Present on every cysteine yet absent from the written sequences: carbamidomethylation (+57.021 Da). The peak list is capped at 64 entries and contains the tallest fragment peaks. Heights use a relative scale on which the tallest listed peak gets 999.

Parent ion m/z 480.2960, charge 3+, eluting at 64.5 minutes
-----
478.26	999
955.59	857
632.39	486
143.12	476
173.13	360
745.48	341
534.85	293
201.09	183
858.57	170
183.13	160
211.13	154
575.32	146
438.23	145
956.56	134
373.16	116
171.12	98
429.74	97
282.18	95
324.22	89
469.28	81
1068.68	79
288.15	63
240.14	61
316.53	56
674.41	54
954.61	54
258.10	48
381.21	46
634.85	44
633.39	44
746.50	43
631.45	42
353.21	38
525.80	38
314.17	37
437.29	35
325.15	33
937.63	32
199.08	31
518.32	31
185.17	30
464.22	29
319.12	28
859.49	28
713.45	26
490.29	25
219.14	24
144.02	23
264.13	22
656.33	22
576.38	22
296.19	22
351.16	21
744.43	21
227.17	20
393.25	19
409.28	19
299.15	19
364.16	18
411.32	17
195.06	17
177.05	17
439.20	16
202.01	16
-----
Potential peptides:
* AVSILPLLGHGVPR(+10.01) (99%)
Chemical formula: C60[13C]6H113N15[15N]4O16
Calculated mass: 1437.8695 Da
Intensity explained: 73%
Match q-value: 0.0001
Protein match: WW domain-binding protein 11 (WBP11, Q9Y2W2)
Residues: 179-192
Protein's organism: Homo sapiens
Neutral mass: 1437.866 Da
Order taken from the database: A1-V2
Fragment matches:
| m/z | ion |
|---|---|
| 185.17 | y1 |
| 282.18 | y2 |
| 381.21 | y3 |
| 438.23 | y4 |
| 575.32 | y5 |
| 288.15 | y5 2+ |
| 632.39 | y6 |
| 745.48 | y7 |
| 373.16 | y7 2+ |
| 858.57 | y8 |
| 429.74 | y8 2+ |
| 955.59 | y9 |
| 478.26 | y9 2+ |
| 1068.68 | y10 |
| 534.85 | y10 2+ |
| 634.85 | y12 2+ |
| 171.12 | b2 |
| 258.10 | b3 |
| 240.14 | b3-H2O |
| 353.21 | b4-H2O |
| 143.12 | a2 |
| 439.20 | y4 13C |
| 576.38 | y5 13C |
| 633.39 | y6 13C |
| 746.50 | y7 13C |
| 859.49 | y8 13C |
| 956.56 | y9 13C |

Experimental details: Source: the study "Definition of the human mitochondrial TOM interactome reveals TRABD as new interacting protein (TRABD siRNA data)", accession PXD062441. The sample is from Homo sapiens. Conditions of this sample: strain: HEK293 Flp-In T-REx; material: whole cell lysate; medium: SILAC DMEM high glucose with 10% dialyzed FBS; time: 72 h after siRNA transfection; silac mix: TRABD siRNA versus non-targeting siRNA. The proteins underwent trypsin digestion. Fragmentation by HCD; spectra measured on Orbitrap Ascend. MS2 resolution: low (0.5 m/z tolerance).